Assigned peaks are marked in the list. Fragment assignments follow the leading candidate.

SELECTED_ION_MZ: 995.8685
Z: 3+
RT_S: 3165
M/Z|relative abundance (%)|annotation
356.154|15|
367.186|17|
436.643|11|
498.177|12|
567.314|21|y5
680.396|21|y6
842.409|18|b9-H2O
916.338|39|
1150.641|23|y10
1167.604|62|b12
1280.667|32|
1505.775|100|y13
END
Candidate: VAGDGILM(ox)SPPLIISPEEIDELISIYGK, low

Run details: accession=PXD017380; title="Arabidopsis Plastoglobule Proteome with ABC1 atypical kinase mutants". The sample derives from Arabidopsis thaliana. Sample conditions: strain: Col-0; time: 2.5 weeks growth; medium: soil, 16 hour photoperiod. Digestion enzyme: trypsin. These spectra were measured on Q Exactive.